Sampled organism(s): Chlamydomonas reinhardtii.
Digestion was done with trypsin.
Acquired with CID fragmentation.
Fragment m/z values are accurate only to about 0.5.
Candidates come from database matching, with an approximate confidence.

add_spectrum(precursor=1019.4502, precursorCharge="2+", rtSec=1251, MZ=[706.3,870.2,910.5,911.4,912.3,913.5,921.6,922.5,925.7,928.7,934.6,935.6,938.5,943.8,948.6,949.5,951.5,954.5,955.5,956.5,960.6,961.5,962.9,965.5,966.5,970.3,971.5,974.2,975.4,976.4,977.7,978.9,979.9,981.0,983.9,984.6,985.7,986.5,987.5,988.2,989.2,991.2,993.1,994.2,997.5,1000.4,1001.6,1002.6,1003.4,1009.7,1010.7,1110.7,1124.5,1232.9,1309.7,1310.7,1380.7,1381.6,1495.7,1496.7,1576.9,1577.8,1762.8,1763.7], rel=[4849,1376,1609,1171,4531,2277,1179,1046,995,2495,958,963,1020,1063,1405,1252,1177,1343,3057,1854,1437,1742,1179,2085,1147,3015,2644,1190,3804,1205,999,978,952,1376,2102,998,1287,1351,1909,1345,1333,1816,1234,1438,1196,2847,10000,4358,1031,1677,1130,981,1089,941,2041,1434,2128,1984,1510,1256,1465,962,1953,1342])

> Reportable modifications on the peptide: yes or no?
No, none.

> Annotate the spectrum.
| m/z | ion |
|---|---|
| 1001.6 | a11 |
| 970.3 | y19^2+ |
| 1380.7 | y13 |
| 1309.7 | y12 |
| 1381.6 | y13 isotope |
| 1762.8 | b18 |
| 1495.7 | y14 |
| 1576.9 | b16 |
| 1310.7 | y12 isotope |
| 870.2 | y17^2+ |
| 1763.7 | b18 isotope |
| 1496.7 | y14 isotope |
| 1124.5 | y10 |
| 1577.8 | b16 isotope |
| 934.6 | y18^2+ |

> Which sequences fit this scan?
VAEATADAGKDTEMADADEK, probability 0.99

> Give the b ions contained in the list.
b16 and b18.

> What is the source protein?
DEK-C domain-containing protein (CHLRE_12g513150v5, A8JH97), residues 462 to 481.